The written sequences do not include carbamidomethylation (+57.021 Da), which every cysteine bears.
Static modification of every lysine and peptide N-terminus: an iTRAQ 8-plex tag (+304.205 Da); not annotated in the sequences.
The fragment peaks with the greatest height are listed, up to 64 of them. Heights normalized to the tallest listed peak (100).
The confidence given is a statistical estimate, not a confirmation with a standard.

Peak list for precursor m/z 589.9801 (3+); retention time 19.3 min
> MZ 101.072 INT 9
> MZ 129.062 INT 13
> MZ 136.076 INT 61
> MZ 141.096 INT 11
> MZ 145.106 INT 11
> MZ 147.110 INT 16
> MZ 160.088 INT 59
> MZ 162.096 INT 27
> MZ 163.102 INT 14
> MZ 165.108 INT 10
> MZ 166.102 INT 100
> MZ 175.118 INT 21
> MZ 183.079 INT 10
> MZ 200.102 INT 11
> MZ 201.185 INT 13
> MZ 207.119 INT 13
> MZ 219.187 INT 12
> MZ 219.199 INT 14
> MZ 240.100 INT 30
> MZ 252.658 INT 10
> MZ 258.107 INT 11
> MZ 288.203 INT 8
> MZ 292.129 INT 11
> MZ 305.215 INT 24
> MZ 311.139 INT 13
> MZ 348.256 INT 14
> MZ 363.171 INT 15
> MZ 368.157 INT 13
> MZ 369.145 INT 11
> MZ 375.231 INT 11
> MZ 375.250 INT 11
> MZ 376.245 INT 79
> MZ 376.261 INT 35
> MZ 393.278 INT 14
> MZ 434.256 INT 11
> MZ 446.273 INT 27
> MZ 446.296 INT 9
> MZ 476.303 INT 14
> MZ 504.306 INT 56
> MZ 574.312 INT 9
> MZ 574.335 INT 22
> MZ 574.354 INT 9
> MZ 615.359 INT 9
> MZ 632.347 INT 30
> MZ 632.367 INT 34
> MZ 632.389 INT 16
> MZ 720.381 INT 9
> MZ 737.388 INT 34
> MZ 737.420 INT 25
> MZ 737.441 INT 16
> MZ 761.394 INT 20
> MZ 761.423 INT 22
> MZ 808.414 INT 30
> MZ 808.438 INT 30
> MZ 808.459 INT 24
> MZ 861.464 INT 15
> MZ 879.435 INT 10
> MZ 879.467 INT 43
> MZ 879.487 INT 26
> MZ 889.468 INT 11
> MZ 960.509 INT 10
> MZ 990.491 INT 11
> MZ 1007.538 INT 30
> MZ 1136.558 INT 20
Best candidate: AQQEQAAYQASLR (0.99)
Chemical formula: C68[13C]7H122N23[15N]O25 | Calculated monoisotopic mass: 1766.9218 Da | Error: -1.9 ppm | Matched intensity: 45% | Backbone bonds with an ion: 12 of 12 | Observed mass: 1766.918 Da | Order taken from the database: none
Marked peaks:
175.118,y1
288.203,y2
375.231,y3
446.273,y4
574.335,y5
737.388,y6
808.438,y7
879.467,y8
1007.538,y9
1136.558,y10
376.245,b1
504.306,b2
632.367,b3
761.423,b4
889.468,b5
960.509,b6
720.381,y6-NH3
861.464,y8-H2O
990.491,y9-NH3
348.256,a1
200.102,internal QA
258.107,internal QE
292.129,internal YQ
101.072,imm(Q)
136.076,imm(Y)

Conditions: Sampled organism(s): Felis catus. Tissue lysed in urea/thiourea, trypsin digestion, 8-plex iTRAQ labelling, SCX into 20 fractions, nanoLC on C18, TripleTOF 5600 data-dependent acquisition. Recorded for this sample: time: 7 days post-infection. Peptides were produced with trypsin as the protease. The mass spectrometer used for acquisition was TripleTOF 5600.